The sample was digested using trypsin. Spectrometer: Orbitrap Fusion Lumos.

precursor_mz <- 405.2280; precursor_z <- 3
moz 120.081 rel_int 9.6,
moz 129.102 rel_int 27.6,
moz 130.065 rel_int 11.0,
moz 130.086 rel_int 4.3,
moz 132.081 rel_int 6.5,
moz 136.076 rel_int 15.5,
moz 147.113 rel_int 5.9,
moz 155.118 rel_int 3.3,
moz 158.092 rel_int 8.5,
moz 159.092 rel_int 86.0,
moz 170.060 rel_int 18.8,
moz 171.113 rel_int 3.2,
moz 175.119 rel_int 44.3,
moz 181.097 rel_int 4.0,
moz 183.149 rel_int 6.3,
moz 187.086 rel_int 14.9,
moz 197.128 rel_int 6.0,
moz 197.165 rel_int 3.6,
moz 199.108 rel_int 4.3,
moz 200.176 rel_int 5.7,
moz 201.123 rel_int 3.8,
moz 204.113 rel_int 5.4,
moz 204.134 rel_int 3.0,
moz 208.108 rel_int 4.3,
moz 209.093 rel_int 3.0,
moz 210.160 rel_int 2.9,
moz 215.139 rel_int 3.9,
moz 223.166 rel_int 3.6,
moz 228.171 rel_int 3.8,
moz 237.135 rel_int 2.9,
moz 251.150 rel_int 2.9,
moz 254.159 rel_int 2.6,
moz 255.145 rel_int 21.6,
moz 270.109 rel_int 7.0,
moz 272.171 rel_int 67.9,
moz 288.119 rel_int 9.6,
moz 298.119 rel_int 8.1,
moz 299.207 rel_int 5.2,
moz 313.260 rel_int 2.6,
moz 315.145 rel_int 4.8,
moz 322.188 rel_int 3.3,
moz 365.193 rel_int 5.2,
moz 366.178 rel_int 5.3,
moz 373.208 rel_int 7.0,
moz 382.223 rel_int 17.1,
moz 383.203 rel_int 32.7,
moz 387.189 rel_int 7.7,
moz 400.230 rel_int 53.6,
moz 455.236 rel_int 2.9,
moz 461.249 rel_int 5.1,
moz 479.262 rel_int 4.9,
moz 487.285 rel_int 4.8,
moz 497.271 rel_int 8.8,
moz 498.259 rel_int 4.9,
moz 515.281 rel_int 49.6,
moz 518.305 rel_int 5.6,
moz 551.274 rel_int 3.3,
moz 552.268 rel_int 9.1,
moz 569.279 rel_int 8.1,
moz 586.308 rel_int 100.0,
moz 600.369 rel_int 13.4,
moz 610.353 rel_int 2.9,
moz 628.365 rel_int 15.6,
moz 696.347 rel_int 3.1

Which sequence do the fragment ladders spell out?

The precursor appears at m/z 405.2280 with charge 3+; its neutral mass is 1212.662 Da.

y ions in order from the C-terminus, measured from water plus a proton (19.018):
y1 175.119: +156.101 = R
y2 272.171: +97.052 = P
y3 400.230: +128.059 = Q
y4 586.308: +186.078 = W
From the end of the y ladder to the whole peptide (MH+): 627.36 = residues not identified by this step

b ladder (N-terminus first), start = proton (1.007):
b2 228.171: +227.164 = possibly K + V
b3 299.207: +71.036 = A
b5 515.281: +216.074 = possibly D + T, or E + S
b6 628.365: +113.084 = L/I

Result: (227.164 Da)A(216.074 Da)LWQPR, incomplete where a mass is shown. Read L as L or I.

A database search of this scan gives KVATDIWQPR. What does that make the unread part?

227.164 Da is KV, whose residues add up to 227.163.
216.074 Da is TD, whose residues add up to 216.075.
The peptide's calculated mass is 1212.662 Da.

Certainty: 99%
Matched peaks:
158.092,y1-NH3
159.092,immonium W
171.113,int. VA
175.119,y1
200.176,a2
210.160,b2-H2O
228.171,b2
254.159,y2-H2O
255.145,y2-NH3
270.109,int. ATD-H2O
272.171,y2
288.119,int. ATD
299.207,b3
315.145,int. WQ
383.203,y3-NH3
387.189,int. VATD
400.230,y3
487.285,a5
497.271,b5-H2O
498.259,b5-NH3
515.281,b5
569.279,y4-NH3
586.308,y4
600.369,a6
610.353,b6-H2O
628.365,b6